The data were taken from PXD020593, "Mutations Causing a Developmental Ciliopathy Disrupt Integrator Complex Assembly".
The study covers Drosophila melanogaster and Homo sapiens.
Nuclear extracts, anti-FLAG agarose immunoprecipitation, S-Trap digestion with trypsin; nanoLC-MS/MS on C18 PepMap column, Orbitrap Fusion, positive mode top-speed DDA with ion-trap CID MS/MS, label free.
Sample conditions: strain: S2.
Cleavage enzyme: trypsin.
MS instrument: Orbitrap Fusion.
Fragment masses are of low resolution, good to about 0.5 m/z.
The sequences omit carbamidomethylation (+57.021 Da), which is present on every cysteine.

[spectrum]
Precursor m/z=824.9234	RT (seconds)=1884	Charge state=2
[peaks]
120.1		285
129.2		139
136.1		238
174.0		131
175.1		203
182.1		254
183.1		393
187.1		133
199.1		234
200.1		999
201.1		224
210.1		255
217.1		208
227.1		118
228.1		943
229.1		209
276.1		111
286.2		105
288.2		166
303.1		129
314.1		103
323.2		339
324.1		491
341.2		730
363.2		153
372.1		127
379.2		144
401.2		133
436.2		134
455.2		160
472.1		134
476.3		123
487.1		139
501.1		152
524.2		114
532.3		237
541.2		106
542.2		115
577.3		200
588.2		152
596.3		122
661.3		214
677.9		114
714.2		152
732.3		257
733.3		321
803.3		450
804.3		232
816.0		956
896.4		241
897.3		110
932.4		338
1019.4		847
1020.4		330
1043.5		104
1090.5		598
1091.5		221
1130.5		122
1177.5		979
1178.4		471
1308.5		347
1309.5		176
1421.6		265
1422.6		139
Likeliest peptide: QVLMSASEAAEMILR
ID confidence: confident, 99%
Formula: C69H121N19O23S2
Calculated mass: 1647.8324 Da
Mass error: -0.1 ppm
Matched intensity: 68%
Cleavages seen: 13 of 14
From protein: T-complex protein 1 subunit beta (CCT2, Q9W392)
Protein positions: 502-516
Measured neutral mass: 1647.832 Da
Order not fixed by the main ion series: Q1-V2
Fragment ions: [(175.1, "y(1)"), (288.2, "y(2)"), (401.2, "y(3)"), (532.3, "y(4)"), (661.3, "y(5)"), (732.3, "y(6)"), (803.3, "y(7)"), (932.4, "y(8)"), (1019.4, "y(9)"), (1090.5, "y(10)"), (1177.5, "y(11)"), (1308.5, "y(12)"), (1421.6, "y(13)"), (228.1, "b(2)"), (341.2, "b(3)"), (472.1, "b(4)"), (714.2, "y(6)-H2O"), (210.1, "b(2)-H2O"), (323.2, "b(3)-H2O"), (324.1, "b(3)-NH3"), (455.2, "b(4)-NH3"), (541.2, "b(5)-H2O"), (542.2, "b(5)-NH3"), (200.1, "a(2)"), (816.0, "precursor-H2O^2+"), (804.3, "y(7) isotope"), (1020.4, "y(9) isotope"), (1091.5, "y(10) isotope"), (1178.4, "y(11) isotope"), (1309.5, "y(12) isotope"), (1422.6, "y(13) isotope")]